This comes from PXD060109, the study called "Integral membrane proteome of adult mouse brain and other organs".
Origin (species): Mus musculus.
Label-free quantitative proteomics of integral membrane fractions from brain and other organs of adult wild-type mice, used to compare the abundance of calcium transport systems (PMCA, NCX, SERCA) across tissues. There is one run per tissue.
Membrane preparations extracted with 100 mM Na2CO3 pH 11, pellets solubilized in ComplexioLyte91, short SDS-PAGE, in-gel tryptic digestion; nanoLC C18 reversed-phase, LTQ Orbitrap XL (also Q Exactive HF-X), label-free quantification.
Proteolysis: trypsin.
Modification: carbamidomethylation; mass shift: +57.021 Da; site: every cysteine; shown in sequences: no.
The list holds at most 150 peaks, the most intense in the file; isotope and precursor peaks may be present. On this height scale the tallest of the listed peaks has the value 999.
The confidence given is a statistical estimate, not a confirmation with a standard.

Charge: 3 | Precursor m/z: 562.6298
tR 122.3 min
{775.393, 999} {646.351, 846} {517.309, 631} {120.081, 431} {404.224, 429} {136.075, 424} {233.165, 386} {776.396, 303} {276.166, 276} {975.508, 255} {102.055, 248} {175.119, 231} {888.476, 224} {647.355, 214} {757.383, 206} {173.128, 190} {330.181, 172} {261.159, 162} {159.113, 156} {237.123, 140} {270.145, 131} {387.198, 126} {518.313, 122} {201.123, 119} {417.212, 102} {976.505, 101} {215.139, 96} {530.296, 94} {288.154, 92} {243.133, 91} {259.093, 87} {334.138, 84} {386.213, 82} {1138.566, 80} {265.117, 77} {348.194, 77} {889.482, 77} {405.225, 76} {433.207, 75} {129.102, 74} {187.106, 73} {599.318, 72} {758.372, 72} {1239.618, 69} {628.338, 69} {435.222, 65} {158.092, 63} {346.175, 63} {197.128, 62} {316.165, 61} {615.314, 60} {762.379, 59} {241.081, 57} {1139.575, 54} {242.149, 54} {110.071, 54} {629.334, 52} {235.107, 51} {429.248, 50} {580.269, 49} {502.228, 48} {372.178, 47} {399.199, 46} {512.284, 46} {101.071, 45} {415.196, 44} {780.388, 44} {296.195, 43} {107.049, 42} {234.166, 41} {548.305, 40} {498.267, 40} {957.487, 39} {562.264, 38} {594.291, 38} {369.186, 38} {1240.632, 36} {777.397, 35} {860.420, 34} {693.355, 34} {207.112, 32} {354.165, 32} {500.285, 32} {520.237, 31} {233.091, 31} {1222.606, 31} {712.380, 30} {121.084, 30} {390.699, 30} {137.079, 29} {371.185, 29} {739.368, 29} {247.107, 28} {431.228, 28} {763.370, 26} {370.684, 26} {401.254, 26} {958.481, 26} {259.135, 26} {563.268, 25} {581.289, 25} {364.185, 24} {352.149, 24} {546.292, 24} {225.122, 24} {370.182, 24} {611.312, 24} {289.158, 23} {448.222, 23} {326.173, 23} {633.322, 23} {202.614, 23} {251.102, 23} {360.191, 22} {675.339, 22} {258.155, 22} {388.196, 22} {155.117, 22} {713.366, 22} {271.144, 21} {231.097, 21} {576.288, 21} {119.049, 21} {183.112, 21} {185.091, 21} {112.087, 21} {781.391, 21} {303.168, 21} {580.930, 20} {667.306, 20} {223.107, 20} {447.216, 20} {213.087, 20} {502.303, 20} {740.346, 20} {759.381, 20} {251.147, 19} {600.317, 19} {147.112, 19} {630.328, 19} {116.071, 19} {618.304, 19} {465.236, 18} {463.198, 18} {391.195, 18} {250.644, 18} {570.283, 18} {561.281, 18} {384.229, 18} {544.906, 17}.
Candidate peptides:
  IFSVTYSLEELQTR	high
Formula: C76H120N18O25
Neutral mass: 1684.868 Da
Ions assigned:
  101.071 immonium Q
  102.055 immonium E
  112.087 immonium R-NH3
  120.081 immonium F
  121.084 immonium F isotope
  136.075 immonium Y
  137.079 immonium Y isotope
  158.092 y1-NH3
  159.113 int SV-CO
  173.128 int VT-CO
  175.119 y1
  183.112 int VT-H2O
  187.106 int SV
  201.123 int VT
  202.614 y3(2+)
  207.112 int FS-CO
  215.139 int LE-CO
  223.107 int YS-CO
  225.122 int LE-H2O
  231.097 int EE-CO
  233.091 int YS-H2O
  233.165 a2
  234.166 a2 isotope
  235.107 int FS
  237.123 int TY-CO
  241.081 int EE-H2O
  242.149 int LQ
  243.133 int LE
  247.107 int TY-H2O
  250.644 y4-NH3(2+)
  251.102 int YS
  258.155 y2-H2O
  259.093 int EE
  261.159 b2
  265.117 int TY
  270.145 int SVT-H2O
  276.166 y2
  288.154 int SVT
  289.158 int SVT isotope
  330.181 b3-H2O
  334.138 int TYS-H2O
  346.175 int VTY-H2O
  348.194 b3
  352.149 int TYS
  354.165 int LEE-H2O
  364.185 int VTY
  372.178 int LEE
  386.213 y3-H2O
  387.198 y3-NH3
  388.196 y6(2+)
  404.224 y3
  405.225 y3 isotope
  429.248 b4-H2O
  435.222 int FSVT
  465.236 int TYSL
  500.285 y4-NH3
  517.309 y4
  518.313 y4 isotope
  530.296 b5-H2O
  548.305 b5
  611.312 y10-H2O(2+)
  628.338 y5-H2O
  646.351 y5
  647.355 y5 isotope
  693.355 b6-H2O
  713.366 y12(2+)
  757.383 y6-H2O
  758.372 y6-NH3
  759.381 y6-NH3 isotope
  775.393 y6
  776.396 y6 isotope
  777.397 y6 2nd isotope
  780.388 b7-H2O
  781.391 b7-H2O isotope
  888.476 y7
  889.482 y7 isotope
  975.508 y8
  976.505 y8 isotope
  1138.566 y9
  1139.575 y9 isotope
  1239.618 y10